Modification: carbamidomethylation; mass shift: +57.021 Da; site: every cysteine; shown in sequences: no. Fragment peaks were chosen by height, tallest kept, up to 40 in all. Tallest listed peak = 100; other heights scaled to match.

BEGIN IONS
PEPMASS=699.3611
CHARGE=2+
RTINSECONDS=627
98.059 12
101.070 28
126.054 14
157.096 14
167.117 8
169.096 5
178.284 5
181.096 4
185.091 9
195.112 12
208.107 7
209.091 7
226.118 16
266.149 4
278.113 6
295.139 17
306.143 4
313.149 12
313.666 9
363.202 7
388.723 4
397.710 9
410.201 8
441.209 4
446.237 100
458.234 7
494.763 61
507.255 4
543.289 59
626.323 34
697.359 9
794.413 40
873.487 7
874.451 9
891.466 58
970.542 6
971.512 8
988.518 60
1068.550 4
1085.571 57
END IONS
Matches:
1. SPQPPPPAPAPARD 0.99
PTMs: none
Explained intensity: 86%
Bond coverage: 8 of 13
Specificity: one end was not made by the enzyme
Residues the ladder does not order: S1-P2, P9-A10, P11-D14
Marked peaks: [(458.234, "y4"), (626.323, "y6"), (697.359, "y7"), (794.413, "y8"), (397.710, "y8++"), (891.466, "y9"), (446.237, "y9++"), (988.518, "y10"), (494.763, "y10++"), (1085.571, "y11"), (543.289, "y11++"), (185.091, "b2"), (313.149, "b3"), (410.201, "b4"), (507.255, "b5"), (441.209, "y4-NH3"), (1068.550, "y11-NH3"), (295.139, "b3-H2O"), (157.096, "a2"), (167.117, "int. PP-CO"), (169.096, "int. PA"), (195.112, "int. PP"), (226.118, "int. PQ"), (266.149, "int. PPA"), (363.202, "int. PPPA"), (101.070, "Imm-Q")]

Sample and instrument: The sample analysed here came from Homo sapiens. The sample: material: conditioned medium; strain: follower subpopulation. The digesting enzyme was trypsin. Which instrument and fragmentation? Thermo Orbitrap Fusion Lumos Tribrid and HCD.